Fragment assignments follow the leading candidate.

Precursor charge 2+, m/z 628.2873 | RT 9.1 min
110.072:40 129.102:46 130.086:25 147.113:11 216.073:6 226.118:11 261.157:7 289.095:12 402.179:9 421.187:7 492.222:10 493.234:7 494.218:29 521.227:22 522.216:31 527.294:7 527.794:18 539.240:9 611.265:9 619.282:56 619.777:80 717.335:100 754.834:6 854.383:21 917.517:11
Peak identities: 147.113 -> y1 | 261.157 -> y2 | 421.187 -> y3 | 492.222 -> y4 | 717.335 -> y6 | 854.383 -> y7 | 289.095 -> b2 | 402.179 -> b3 | 539.240 -> b4 | 129.102 -> y1-18 | 130.086 -> y1-17 | 521.227 -> b4-18 | 522.216 -> b4-17 | 619.282 -> p-18^2+ | 619.777 -> p-17^2+ | 226.118 -> int(PQ) | 110.072 -> imm(H)
Assignment: QC[+57.0215]LHPQAC[+57.0215]NK
Confidence: 99%
Elemental formula: C50H82N18O16S2
Intensity explained: 84%
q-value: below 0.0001
Neutral mass: 1254.560 Da

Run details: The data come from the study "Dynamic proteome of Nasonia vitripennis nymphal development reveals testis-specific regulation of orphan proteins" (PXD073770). The sample under study is from Nasonia vitripennis. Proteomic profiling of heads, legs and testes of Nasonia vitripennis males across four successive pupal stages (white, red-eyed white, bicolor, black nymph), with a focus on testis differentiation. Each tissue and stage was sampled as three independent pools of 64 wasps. Peptides were produced with trypsin as the protease. Data were collected on Q Exactive HF.